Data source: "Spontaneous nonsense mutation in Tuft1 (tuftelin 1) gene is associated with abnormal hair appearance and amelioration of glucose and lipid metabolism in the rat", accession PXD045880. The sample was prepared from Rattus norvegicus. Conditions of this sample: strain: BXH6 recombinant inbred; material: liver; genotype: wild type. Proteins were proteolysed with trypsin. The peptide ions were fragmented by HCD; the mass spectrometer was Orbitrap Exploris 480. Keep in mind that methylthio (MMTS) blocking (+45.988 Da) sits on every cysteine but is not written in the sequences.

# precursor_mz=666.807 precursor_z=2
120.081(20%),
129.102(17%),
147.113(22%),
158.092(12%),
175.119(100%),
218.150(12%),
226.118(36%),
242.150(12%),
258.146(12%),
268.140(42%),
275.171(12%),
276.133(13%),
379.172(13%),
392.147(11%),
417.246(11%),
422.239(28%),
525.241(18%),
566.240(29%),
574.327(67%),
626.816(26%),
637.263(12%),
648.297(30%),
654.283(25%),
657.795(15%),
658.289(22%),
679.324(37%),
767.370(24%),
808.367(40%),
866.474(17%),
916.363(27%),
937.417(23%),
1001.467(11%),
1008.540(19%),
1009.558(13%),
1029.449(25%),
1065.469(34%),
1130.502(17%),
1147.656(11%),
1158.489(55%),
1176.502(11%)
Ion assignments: [(175.119, "y1"), (417.246, "y3"), (566.240, "y4"), (679.324, "y5"), (808.367, "y6"), (937.417, "y7"), (1065.469, "y8"), (268.140, "b2"), (525.241, "b4"), (654.283, "b5"), (767.370, "b6"), (916.363, "b7"), (1029.449, "b8"), (1158.489, "b9"), (158.092, "y1-NH3"), (379.172, "b3-NH3"), (637.263, "b5-NH3"), (1130.502, "a9"), (657.795, "precursor-H2O++"), (658.289, "precursor-NH3++")]
Candidate sequences:
  [Gln->pyro-Glu]-QRQEELCLER | 0.99
Elemental formula: C53H89N17O19S2
Bond coverage: 8 of 9
From protein: Retinol-binding protein 4 (Rbp4, P04916)
Protein positions: 172-181
Residues the ladder does not order: Q1-R2